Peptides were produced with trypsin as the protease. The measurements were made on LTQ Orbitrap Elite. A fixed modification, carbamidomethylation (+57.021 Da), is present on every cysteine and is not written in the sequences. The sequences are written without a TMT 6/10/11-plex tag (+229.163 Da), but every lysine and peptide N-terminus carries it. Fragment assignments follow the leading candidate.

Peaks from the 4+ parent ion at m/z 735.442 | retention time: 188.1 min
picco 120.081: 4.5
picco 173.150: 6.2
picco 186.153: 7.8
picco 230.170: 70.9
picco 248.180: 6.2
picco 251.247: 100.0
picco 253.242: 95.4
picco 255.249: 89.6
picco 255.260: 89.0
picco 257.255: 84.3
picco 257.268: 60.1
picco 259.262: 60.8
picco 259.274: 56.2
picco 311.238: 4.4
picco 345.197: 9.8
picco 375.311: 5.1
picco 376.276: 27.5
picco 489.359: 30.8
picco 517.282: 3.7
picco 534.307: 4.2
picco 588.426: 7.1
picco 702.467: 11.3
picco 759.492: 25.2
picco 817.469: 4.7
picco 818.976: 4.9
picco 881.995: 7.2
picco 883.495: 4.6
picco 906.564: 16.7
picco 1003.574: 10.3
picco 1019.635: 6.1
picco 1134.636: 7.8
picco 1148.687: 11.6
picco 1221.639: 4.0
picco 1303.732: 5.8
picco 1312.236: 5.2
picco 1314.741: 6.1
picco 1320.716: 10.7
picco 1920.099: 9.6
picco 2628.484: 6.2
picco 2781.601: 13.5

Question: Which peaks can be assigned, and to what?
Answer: 376.28 y1 +K, 489.36 y2 +L, 588.43 y3 +V, 702.47 y4 +N, 759.49 y5 +G, 906.56 y6 +F, 1019.64 y7 +I, 1148.69 y8 +E, 345.20 b1 +D, 517.28 b3 +AT, 1003.57 b5 +KE, 1134.64 b6 +M, 1221.64 b7 +S, 1320.72 b8 +V, 1920.10 b11 +LKE, 817.47 b16+++, 120.08 imm. F, 230.17 cleaved tag

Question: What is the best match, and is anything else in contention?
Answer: DATKEMSVLKEIFGNVLK (very high)

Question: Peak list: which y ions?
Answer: y1, y2, y3, y4, y5, y6, y7 and y8.

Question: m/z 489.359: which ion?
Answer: m/z 489.359: y2, the last 2 residues (LK), charge 1+.